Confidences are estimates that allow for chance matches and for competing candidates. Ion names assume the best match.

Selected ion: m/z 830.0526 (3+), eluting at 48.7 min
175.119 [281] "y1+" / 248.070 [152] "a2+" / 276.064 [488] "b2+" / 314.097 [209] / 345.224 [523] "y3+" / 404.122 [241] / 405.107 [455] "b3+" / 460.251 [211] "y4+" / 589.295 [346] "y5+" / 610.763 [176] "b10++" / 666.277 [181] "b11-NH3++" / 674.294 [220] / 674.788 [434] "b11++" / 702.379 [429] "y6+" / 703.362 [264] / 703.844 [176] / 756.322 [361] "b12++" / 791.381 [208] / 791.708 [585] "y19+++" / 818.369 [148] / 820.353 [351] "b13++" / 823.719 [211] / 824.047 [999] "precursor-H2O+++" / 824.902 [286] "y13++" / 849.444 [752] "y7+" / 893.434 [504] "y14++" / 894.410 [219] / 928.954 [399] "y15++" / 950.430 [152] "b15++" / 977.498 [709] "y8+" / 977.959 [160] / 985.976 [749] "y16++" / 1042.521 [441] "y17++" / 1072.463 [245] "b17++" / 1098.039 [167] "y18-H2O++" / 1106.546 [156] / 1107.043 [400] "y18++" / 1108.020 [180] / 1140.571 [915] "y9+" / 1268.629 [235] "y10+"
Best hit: DC[Carbamidomethyl]Q[Deamidated]LNAHKDHQYQFLEDAVR, probability 99%
Modifications: carbamidomethylation on C2 and deamidation on Q3 | Chemical formula: C106H158N32O36S | Mass error: +4.9 ppm | Bonds covered: 16 of 19 | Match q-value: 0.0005 | Order not shown by the fragments: K8-H10, A18-V19

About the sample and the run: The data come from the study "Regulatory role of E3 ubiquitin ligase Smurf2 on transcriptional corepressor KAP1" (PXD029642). The analysed material came from Homo sapiens. The sample: strain: HEK293T; material: cells; genotype: FLAG-KAP1 overexpression. Protease: trypsin. The fragmentation method was HCD, and the measurements were made on Q Exactive.